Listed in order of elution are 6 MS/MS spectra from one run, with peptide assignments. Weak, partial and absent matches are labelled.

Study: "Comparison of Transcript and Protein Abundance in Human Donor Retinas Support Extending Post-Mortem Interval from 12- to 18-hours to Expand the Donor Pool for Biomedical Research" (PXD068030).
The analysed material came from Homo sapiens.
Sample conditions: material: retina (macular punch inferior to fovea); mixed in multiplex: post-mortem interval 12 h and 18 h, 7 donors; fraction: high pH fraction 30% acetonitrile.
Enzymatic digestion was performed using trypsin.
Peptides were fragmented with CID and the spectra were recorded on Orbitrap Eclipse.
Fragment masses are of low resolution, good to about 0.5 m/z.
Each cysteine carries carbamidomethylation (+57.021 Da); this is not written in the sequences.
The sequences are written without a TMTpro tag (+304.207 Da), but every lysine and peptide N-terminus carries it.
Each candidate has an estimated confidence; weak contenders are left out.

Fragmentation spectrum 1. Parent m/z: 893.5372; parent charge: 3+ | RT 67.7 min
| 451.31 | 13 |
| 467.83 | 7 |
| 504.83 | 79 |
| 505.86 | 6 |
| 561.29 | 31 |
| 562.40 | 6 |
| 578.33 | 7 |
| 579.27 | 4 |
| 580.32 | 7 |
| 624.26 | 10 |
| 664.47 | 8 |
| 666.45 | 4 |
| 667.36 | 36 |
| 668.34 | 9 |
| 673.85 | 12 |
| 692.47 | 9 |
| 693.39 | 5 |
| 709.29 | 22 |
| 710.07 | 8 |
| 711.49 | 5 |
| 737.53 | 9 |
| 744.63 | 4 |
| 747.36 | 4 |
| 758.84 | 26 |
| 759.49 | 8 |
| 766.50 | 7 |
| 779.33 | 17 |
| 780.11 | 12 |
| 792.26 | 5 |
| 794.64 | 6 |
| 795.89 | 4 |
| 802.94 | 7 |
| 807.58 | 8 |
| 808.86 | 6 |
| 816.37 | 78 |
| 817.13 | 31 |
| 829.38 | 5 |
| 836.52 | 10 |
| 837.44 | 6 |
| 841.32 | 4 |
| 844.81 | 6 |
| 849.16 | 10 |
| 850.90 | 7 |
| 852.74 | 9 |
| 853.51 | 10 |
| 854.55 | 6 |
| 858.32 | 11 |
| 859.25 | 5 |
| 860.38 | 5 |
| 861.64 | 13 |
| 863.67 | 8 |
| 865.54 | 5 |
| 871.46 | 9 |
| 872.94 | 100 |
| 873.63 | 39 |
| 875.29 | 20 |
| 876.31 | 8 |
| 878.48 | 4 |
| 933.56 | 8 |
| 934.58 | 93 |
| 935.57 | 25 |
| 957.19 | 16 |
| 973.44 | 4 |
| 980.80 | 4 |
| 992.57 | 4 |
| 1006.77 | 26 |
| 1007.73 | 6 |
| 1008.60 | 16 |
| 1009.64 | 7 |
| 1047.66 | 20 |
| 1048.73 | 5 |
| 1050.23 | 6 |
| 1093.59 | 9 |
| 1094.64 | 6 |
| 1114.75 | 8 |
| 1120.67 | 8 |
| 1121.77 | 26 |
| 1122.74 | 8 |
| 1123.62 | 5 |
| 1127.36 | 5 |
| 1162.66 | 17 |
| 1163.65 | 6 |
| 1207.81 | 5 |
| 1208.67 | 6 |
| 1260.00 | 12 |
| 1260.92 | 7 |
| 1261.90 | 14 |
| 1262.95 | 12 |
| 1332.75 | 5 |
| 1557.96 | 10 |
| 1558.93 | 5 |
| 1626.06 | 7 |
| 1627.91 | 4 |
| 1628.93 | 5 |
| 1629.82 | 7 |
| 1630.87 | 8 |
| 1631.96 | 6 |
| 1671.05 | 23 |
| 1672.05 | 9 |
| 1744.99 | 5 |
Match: KGVN(deam)LPGAAVDLPAVSEK 95%
Elemental formula: C102[13C]21H207N23[15N]6O35; Error: +2.3 ppm; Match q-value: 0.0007; From protein: Pyruvate kinase PKM (PKM, P14618)
Assignments: {"y1": 451.31, "y6++": 467.83, "b4++": 504.83, "b5++": 561.29, "y2": 580.32, "y3": 667.36, "y3 M+1": 668.34, "b8++": 673.85, "b9++": 709.29, "b1": 737.53, "b10++": 758.84, "y4": 766.50, "y13++": 779.33, "b2": 794.64, "b11++": 816.37, "a3": 865.54, "b12++": 872.94, "y6": 934.58, "y6 M+1": 935.57, "b14++": 957.19, "b15++": 1006.77, "b4": 1008.60, "b4 M+1": 1009.64, "y7": 1047.66, "y7 M+1": 1048.73, "b16++": 1050.23, "b17++": 1114.75, "b5": 1121.77, "b5 M+1": 1122.74, "y8": 1162.66, "y8 M+1": 1163.65, "y9": 1261.90, "y9 M+1": 1262.95, "y10": 1332.75, "y13": 1557.96, "y13 M+1": 1558.93, "y14": 1671.05, "y14 M+1": 1672.05, "b12": 1744.99}

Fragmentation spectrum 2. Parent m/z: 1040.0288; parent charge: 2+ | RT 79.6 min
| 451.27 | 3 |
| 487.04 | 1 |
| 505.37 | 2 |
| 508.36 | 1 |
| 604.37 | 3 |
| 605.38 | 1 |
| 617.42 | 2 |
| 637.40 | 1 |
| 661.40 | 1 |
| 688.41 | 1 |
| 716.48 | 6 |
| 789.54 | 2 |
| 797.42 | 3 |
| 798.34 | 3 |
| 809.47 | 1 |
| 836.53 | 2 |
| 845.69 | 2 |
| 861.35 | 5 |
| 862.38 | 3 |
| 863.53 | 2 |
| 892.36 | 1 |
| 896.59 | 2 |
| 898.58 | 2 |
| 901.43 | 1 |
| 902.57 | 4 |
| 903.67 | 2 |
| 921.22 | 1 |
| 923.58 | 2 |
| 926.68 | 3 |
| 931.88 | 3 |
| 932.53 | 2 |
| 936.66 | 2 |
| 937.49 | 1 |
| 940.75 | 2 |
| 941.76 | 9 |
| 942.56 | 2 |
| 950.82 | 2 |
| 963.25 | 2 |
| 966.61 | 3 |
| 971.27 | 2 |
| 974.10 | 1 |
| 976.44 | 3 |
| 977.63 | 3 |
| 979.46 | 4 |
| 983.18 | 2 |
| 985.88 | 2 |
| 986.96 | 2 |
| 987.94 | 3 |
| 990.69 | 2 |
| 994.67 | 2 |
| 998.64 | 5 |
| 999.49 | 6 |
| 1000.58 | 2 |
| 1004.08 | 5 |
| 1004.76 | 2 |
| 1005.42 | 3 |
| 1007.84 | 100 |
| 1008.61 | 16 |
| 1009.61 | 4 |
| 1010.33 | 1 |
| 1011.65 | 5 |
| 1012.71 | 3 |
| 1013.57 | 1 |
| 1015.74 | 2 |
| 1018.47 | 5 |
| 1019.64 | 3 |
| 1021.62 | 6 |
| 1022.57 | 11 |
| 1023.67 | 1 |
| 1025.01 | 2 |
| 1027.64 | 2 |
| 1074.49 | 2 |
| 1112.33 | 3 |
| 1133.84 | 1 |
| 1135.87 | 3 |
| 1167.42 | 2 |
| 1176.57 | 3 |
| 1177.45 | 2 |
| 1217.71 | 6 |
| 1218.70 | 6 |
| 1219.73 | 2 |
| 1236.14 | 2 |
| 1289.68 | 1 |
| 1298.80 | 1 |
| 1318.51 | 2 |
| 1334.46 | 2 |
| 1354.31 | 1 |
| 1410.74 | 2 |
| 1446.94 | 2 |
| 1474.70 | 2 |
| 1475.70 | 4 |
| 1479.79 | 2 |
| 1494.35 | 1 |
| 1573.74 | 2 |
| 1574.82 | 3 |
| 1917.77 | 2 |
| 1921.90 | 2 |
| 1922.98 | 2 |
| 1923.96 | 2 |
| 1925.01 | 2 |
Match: TVVGQITVDMMYGGM(ox)R with an M+1 precursor 55%; alternatively TVVGQITVDMM(ox)YGGMR with an M+1 precursor 15%; alternatively TVVGQITVDM(ox)MYGGMR with an M+1 precursor 15%
Same sequence; the site is what is uncertain.
From protein: Citrate synthase, mitochondrial (CS, O75390)
Assignments under the best match: {"b2": 505.37, "b3": 604.37, "b3 M+1": 605.38, "y7": 861.35, "y7 M+1": 862.38, "b6": 902.57, "b6 M+1": 903.67, "y8": 976.44, "y10": 1176.57, "y10 M+1": 1177.45, "b9": 1217.71, "y13": 1474.70, "b11": 1479.79}

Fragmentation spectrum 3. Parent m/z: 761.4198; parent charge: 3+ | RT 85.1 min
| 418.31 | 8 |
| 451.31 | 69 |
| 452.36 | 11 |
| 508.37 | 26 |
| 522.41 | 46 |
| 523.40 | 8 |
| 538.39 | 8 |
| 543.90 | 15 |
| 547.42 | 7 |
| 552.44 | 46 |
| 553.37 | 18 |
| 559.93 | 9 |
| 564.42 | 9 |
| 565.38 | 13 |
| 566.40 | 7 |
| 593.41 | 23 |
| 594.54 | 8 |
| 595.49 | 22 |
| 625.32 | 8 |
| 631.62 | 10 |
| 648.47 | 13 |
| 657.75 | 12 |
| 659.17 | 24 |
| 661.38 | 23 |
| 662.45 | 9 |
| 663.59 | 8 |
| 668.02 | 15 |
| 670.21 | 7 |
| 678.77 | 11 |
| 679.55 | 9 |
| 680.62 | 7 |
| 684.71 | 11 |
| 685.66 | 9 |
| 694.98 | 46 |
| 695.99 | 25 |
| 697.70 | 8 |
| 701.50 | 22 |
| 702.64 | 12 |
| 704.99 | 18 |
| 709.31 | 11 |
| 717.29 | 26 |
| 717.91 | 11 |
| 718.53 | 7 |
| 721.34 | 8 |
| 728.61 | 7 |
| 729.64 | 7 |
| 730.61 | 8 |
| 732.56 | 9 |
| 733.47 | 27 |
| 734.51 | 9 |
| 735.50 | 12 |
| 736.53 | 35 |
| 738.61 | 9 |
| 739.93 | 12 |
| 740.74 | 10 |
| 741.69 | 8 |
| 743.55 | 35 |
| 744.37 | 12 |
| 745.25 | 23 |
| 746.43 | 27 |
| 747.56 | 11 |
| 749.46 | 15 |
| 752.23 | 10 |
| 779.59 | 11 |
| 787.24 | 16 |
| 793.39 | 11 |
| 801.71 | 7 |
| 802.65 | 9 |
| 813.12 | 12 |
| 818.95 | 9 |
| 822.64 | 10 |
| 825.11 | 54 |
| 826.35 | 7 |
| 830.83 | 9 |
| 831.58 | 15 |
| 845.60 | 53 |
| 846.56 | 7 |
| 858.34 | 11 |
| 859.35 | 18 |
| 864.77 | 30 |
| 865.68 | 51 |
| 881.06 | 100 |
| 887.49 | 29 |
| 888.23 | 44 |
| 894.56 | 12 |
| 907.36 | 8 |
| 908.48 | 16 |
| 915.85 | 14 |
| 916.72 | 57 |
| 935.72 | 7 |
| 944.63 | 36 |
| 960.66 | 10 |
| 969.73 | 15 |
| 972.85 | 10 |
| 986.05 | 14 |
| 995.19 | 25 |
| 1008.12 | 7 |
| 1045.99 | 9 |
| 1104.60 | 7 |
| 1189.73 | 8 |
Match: NFINN(deam)PLAQADWAAK 75%; alternatively NFIN(deam)NPLAQADWAAK 10%; alternatively N(deam)FINNPLAQADWAAK 5%
Same sequence; the site is what is uncertain.
From protein: Myosin-9 (MYH9, P35579)
Assignments under the best match: {"y1": 451.31, "y1 M+1": 452.36, "y2": 522.41, "y2 M+1": 523.40, "y7++": 547.42, "b7++": 559.93, "y3": 593.41, "y3 M+1": 594.54, "b8++": 595.49, "b3-H2O": 661.38, "b3-H2O M+1": 662.45, "b10++": 694.98, "b11-H2O++": 743.55, "y4": 779.59, "b4": 793.39, "y12++": 802.65, "b12++": 845.60, "b13++": 881.06, "y5": 894.56, "b5": 908.48, "b14++": 916.72, "b8": 1189.73}

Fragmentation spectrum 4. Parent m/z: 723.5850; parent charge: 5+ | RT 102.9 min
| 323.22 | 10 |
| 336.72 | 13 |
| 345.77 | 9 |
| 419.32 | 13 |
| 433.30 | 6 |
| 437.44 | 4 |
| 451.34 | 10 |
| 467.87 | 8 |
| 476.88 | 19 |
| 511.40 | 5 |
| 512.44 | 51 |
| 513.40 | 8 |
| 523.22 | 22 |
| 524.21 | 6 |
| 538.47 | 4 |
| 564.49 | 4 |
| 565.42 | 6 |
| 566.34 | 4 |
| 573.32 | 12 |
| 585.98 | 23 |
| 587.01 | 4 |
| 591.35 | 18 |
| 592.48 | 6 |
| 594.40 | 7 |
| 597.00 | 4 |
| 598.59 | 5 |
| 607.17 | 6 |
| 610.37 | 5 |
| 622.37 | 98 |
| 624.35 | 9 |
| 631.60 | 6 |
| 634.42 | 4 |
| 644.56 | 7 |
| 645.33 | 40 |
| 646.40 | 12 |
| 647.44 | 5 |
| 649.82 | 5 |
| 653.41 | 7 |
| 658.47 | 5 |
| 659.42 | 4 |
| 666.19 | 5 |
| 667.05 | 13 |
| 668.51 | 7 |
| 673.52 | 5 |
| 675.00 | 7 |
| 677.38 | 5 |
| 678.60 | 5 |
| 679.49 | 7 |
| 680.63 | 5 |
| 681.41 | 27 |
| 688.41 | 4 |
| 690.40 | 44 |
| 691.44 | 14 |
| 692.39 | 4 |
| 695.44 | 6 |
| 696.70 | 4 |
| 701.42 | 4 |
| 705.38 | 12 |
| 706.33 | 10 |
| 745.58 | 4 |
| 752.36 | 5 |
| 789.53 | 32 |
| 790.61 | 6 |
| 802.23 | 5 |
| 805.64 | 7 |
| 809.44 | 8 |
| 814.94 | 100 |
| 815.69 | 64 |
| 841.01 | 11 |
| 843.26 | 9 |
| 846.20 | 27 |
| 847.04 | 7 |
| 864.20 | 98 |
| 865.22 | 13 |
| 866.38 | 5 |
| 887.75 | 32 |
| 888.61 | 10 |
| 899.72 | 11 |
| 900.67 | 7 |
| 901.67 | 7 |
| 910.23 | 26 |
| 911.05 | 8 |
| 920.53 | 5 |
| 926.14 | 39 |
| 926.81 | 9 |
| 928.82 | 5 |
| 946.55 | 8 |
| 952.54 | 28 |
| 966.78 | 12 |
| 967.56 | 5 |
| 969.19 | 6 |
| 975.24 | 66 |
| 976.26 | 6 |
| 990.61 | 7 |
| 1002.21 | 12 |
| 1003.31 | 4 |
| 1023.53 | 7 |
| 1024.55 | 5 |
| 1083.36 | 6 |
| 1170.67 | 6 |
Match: GAGTVFDAFPDQVAIQLNDTHPALAIPELMR with an M+2 precursor 98%
Elemental formula: C156[13C]7H256N40[15N]2O48S; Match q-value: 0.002; From protein: Glycogen phosphorylase, liver form (PYGL, P06737)
Assignments: {"y5++": 323.22, "y3": 419.32, "b2": 433.30, "b7++": 476.88, "b8++": 512.44, "b4-H2O": 573.32, "b9++": 585.98, "b4": 591.35, "b4 M+1": 592.48, "y11++": 624.35, "y5": 645.33, "y5 M+1": 646.40, "b5": 690.40, "b5 M+1": 691.44, "y14++": 789.53, "y22+++": 814.94, "y15++": 846.20, "y23+++": 864.20, "y24+++": 887.75, "y16++": 910.23, "y25+++": 926.14, "b7": 952.54, "y17++": 966.78, "y26+++": 975.24, "y18++": 1002.21, "b8": 1023.53, "b8 M+1": 1024.55, "b9": 1170.67}

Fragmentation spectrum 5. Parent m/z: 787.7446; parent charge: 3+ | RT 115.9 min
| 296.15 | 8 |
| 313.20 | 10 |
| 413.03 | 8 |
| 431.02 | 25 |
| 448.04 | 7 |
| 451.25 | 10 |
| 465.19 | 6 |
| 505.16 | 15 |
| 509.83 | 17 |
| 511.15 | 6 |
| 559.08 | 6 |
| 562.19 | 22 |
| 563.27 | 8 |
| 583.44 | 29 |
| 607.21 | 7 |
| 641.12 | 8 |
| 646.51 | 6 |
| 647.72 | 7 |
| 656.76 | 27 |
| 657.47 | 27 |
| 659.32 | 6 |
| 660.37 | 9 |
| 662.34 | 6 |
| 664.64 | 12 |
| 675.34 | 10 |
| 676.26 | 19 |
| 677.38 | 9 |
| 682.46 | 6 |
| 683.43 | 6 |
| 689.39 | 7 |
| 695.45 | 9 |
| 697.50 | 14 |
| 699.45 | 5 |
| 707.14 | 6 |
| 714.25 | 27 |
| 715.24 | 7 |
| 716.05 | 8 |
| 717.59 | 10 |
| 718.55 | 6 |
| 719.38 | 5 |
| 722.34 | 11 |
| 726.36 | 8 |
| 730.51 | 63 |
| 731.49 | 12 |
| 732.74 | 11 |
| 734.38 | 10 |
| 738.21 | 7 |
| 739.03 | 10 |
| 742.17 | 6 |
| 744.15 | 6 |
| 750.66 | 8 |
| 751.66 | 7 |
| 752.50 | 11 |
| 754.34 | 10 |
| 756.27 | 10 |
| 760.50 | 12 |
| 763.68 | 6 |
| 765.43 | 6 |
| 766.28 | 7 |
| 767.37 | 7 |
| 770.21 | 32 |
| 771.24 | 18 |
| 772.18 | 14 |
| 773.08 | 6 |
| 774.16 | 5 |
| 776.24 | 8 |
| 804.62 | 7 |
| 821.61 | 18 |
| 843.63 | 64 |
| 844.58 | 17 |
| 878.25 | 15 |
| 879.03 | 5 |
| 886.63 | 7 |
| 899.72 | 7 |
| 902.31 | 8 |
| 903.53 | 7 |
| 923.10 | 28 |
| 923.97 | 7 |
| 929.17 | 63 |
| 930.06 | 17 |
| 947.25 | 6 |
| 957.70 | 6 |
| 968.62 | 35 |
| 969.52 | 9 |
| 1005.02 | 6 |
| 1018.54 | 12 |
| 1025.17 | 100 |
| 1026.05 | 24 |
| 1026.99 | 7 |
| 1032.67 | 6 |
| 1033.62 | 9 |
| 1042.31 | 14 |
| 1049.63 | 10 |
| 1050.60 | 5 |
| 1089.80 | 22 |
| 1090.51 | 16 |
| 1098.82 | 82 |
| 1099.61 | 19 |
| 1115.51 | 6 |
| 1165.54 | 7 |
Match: AVANETGAFFFLINGPEIM(ox) 90%
Elemental formula: C103[13C]7H166N22[15N]2O31S; Error: +3.1 ppm; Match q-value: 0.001; From protein: Transitional endoplasmic reticulum ATPase (VCP, P55072)
Assignments: {"y4": 505.16, "y5": 562.19, "y5 M+1": 563.27, "b9++": 583.44, "b10++": 656.76, "b4": 660.37, "y6": 676.26, "y6 M+1": 677.38, "b11++": 730.51, "b13++": 843.63, "y8": 902.31, "b15++": 929.17, "b16-H2O++": 968.62, "b8": 1018.54, "b17++": 1042.31, "y9": 1049.63, "y9 M+1": 1050.60, "b18++": 1098.82, "b9": 1165.54}

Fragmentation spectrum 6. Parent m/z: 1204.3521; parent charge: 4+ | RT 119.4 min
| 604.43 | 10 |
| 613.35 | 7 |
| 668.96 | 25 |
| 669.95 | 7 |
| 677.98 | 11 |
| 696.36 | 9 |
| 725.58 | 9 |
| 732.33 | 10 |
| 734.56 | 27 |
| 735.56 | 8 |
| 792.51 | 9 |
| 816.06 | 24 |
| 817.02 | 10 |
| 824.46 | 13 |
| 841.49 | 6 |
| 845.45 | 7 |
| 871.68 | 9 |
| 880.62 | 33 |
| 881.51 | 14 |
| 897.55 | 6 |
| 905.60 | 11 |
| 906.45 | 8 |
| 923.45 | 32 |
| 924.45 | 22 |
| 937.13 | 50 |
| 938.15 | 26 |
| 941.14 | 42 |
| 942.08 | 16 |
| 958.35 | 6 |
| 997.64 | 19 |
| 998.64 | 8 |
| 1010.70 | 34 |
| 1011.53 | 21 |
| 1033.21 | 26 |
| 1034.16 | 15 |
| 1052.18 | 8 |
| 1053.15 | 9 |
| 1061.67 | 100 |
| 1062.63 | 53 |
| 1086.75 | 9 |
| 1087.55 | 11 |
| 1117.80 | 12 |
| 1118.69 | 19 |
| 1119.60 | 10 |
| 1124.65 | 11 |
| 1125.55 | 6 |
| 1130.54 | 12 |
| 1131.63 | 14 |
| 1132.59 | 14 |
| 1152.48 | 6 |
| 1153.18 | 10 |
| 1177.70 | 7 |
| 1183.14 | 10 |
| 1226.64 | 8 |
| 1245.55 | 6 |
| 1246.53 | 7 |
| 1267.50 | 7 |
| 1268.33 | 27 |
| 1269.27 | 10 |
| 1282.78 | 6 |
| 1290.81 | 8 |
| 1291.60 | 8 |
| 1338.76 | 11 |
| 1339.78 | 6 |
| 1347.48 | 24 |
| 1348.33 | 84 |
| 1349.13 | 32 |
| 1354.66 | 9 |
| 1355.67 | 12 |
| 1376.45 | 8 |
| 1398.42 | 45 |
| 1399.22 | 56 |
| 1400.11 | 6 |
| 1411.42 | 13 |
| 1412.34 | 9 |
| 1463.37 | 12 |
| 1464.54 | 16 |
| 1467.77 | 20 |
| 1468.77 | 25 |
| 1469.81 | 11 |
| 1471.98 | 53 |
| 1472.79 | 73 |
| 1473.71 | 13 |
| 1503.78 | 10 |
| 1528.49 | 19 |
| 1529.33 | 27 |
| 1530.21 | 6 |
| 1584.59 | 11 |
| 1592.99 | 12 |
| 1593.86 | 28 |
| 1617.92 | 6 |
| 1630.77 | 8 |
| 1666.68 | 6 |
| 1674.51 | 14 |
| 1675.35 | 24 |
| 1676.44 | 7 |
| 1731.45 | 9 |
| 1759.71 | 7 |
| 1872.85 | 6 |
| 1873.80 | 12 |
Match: DLYQVSNTELYEIFTCLGELGAIAQVHAEN(deam)GDIIAQEQTR 90%
Elemental formula: C204[13C]7H330N52[15N]2O72S; Error: +1.6 ppm; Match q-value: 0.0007; From protein: Dihydropyrimidinase-related protein 3 (DPYSL3, Q14195)
Assignments: {"b8++": 613.35, "b3": 696.36, "y6": 732.33, "b4": 824.46, "y15++": 841.49, "y7": 845.45, "b12++": 880.62, "b5-H2O or y16++": 905.60, "b5": 923.45, "b5 M+1": 924.45, "b13++": 937.13, "y17++": 941.14, "y8": 958.35, "y18++": 997.64, "b6 or b14++": 1010.70, "y19++": 1033.21, "y20++": 1061.67, "b7": 1124.65, "b7 M+1": 1125.55, "y10": 1130.54, "y11": 1245.55, "y24++": 1267.50, "b20++ or y25++": 1347.48, "b9": 1354.66, "y26++": 1398.42, "b22++": 1411.42, "b10 or b23++": 1467.77, "y27++": 1471.98, "y28++": 1528.49, "y29++": 1592.99, "b11": 1630.77, "y30++": 1674.51, "b12": 1759.71, "b13": 1872.85}